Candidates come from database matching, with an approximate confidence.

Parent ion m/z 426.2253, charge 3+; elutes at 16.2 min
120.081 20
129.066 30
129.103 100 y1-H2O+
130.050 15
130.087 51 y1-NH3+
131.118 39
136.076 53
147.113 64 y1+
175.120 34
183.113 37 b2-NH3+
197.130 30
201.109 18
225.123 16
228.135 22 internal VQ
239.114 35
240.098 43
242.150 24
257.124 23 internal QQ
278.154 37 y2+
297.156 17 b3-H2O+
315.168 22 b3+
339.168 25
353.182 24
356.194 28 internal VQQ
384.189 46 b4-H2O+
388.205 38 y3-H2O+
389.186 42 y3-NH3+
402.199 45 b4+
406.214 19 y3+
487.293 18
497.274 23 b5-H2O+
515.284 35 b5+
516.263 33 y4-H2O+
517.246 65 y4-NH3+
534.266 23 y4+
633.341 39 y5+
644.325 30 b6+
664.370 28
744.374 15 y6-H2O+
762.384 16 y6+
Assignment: KADSLEVQQMK (99%)
Modifications: none; Formula: C53H93N15O19S; Calculated mass: 1275.6493 Da; Mass error: +3.7 ppm; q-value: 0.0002; From protein: Merlin (NF2, P35240); Position in protein: 312-322; Measured neutral mass: 1275.654 Da; Order taken from the database: K1-D3

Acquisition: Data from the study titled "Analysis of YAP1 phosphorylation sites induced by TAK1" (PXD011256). The sample was taken from Homo sapiens. Recorded for this sample: strain: HEK293T; material: cells; genotype: Flag-YAP with HA-TAK1 kinase-dead overexpression; extract: anti-Flag immunoprecipitate (YAP). The protease used was trypsin. For these measurements the instrument was LTQ Orbitrap Elite and fragmentation was done by HCD.